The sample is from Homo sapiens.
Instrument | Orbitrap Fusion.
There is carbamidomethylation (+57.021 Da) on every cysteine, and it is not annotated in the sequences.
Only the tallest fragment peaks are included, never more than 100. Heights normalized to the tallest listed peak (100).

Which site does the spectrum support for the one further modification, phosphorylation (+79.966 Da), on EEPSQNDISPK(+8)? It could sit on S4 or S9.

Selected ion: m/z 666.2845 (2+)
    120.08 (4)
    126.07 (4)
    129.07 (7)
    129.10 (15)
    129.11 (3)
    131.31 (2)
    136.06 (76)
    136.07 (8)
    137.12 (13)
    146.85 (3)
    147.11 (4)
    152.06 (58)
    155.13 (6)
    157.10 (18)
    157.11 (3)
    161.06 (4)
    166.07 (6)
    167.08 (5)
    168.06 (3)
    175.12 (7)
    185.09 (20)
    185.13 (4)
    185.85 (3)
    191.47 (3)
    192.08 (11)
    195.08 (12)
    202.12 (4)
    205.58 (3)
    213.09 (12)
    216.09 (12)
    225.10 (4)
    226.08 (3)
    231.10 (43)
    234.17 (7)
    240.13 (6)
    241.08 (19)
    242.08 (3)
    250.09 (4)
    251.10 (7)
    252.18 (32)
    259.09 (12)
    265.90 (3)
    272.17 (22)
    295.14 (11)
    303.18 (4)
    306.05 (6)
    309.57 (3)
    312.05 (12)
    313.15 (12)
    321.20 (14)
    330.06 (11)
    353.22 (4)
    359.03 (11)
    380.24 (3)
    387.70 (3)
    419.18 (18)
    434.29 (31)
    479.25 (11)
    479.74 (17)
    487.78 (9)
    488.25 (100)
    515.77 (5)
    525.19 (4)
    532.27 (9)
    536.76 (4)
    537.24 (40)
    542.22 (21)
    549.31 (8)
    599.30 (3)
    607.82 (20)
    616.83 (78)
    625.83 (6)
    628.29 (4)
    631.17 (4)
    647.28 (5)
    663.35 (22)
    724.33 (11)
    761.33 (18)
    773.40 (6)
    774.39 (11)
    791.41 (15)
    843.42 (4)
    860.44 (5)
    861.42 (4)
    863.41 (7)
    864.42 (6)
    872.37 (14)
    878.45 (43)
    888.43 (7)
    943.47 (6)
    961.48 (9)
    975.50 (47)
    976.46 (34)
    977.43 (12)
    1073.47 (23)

Answer: S9 (EEPSQNDIS(ph)PK(+8)). Judged by y3 at 419.18, y4 at 532.27 and y6 at 761.33, the fit is to S9 and not to S4.

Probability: 99%
What each peak is:
y1-18: 137.12
y1: 155.13
PS-28 internal: 157.10
PS-18 internal: 167.08
PS internal: 185.09
a2: 231.10
y2-18: 234.17
b2-18: 241.08
y2: 252.18
b2: 259.09
PSQ-18 internal: 295.14
PSQ internal: 313.15
y3-98: 321.20
y3: 419.18
y4-98: 434.29
y9-98^2+: 488.25
y4: 532.27
y9^2+: 537.24
PSQND internal: 542.22
y5-98: 549.31
y5: 647.28
y6-98: 663.35
y6: 761.33
y7-98: 791.41
y7-17: 872.37
y8-98: 878.45
y9-98: 975.50
y9: 1073.47